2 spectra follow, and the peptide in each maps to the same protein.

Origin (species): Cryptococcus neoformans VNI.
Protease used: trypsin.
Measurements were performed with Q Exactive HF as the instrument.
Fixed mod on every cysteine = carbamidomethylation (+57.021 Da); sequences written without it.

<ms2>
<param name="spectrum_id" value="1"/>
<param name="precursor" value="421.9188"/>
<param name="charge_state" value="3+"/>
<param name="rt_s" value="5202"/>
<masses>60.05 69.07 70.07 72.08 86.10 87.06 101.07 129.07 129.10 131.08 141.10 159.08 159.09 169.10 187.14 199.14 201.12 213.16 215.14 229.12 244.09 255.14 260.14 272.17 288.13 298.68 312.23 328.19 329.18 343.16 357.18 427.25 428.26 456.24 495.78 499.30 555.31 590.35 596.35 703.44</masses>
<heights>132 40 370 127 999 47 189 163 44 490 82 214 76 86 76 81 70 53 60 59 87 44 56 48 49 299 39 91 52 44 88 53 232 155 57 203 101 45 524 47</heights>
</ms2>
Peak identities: {"272.17": "y2", "428.26": "y4", "499.30": "y5", "596.35": "y6", "298.68": "y6^2+", "129.07": "b2", "244.09": "b3", "357.18": "b4", "456.24": "b5", "555.31": "b6", "255.14": "y2-NH3", "101.07": "a2", "329.18": "a4", "141.10": "internal PA-CO", "169.10": "internal PA", "199.14": "internal VV", "201.12": "internal DI-CO", "213.16": "internal IV", "229.12": "internal DI", "312.23": "internal IVV", "328.19": "internal DIV", "427.25": "internal DIVV", "70.07": "imm(P)", "72.08": "imm(V)", "86.10": "imm(L/I)"}
Matches: {"GADIVVIPAGVPR": "99%"}

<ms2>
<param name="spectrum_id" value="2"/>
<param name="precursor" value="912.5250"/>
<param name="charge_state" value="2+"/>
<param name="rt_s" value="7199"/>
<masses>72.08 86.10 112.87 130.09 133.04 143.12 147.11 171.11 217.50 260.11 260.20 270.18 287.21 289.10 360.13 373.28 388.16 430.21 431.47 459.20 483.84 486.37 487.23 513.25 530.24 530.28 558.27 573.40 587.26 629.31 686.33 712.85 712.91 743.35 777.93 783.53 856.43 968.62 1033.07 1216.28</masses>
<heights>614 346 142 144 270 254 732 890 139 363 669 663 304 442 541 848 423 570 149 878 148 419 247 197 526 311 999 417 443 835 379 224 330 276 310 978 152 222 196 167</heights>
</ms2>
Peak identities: {"147.11": "y1", "260.20": "y2", "373.28": "y3", "486.37": "y4", "573.40": "y5", "783.53": "y7", "968.62": "y9", "777.93": "y16^2+", "171.11": "b2", "270.18": "b3", "430.21": "b4", "487.23": "b5", "558.27": "b6", "629.31": "b7", "686.33": "b8", "743.35": "b9", "856.43": "b10", "130.09": "y1-NH3", "143.12": "a2", "530.28": "a6", "260.11": "internal VC", "289.10": "internal CGA", "360.13": "internal CGAA", "388.16": "internal VCGA", "72.08": "imm(V)", "86.10": "imm(L/I)", "133.04": "imm(C(cam))"}
Matches: {"AVVCGAAGGIGQPLSLLLK": "99%"}

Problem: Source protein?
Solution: malate dehydrogenase (CNAG_03266, J9VPV1).

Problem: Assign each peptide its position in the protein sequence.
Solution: AVVCGAAGGIGQPLSLLLK (4-22), GADIVVIPAGVPR (70-82).

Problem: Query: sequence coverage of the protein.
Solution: 32 of 336 residues, which is 10%.